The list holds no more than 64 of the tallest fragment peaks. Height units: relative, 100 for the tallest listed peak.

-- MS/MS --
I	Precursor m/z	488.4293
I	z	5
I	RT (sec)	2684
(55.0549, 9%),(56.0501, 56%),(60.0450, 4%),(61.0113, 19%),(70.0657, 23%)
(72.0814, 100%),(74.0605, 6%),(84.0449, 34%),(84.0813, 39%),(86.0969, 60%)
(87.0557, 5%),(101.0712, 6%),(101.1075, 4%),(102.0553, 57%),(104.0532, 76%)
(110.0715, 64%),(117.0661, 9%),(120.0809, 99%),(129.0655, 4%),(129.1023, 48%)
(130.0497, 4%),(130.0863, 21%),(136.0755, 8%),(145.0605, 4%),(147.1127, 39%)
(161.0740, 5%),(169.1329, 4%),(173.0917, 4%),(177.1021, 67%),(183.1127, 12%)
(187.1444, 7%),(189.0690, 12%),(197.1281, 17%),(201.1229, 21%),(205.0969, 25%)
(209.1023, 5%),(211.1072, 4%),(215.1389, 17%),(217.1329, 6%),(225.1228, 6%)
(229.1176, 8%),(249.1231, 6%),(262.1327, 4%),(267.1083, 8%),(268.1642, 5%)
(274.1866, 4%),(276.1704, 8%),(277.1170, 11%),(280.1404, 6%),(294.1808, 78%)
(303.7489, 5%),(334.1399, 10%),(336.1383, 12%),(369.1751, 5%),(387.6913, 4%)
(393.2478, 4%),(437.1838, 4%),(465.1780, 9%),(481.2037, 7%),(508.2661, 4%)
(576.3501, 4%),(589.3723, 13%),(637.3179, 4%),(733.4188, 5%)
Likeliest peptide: MGFEVEAAHHEVAAGQHEVDFK
Confidence: 90%
Modified residues: none; Monoisotopic mass: 2437.1121 Da; Precursor error: -0.8 ppm; Source protein: Glutamine synthetase (FTRO_0021440, A0A3F3GY18); Protein positions: 183-204; Order not fixed by the main ion series: M1-G2, V5-Q16, E18-D20
Marked peaks: 72.0814 immonium V | 120.0809 immonium F | 294.1808 y2 | 104.0532 immonium M | 177.1021 int. GF-28 | 110.0715 immonium H | 102.0553 immonium E | 129.1023 y1-18 | 147.1127 y1 | 84.0813 immonium K-17 | 84.0449 immonium E-18 | 205.0969 int. GF | 130.0863 y1-17 | 201.1229 int. EV-28 | 189.0690 b2 | 336.1383 b3 | 277.1170 int. FE | 334.1399 int. GFE | 465.1780 b4 | 276.1704 y2-18 | 229.1176 int. EV | 267.1083 int. HE | 481.2037 int. HEVD | 280.1404 int. AAH | 249.1231 int. FE-28 | 74.0605 y1(2+) | 101.0712 immonium Q | 161.0740 a2 | 209.1023 int. AH | 637.3179 y5 | 211.1072 int. EV-18 | 387.6913 y6(2+) | 101.1075 immonium K | 437.1838 a4 | 129.0655 int. AG

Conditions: The sample is from Fructobacillus tropaeoli. Sample details: strain: CRL 2034; material: cell-free extract; medium: MRSf; time: 24 h growth; extract: size-exclusion chromatography selenium peak fraction, trypsin digest. Digestion: trypsin. Recorded with HCD fragmentation (instrument: Q Exactive HF).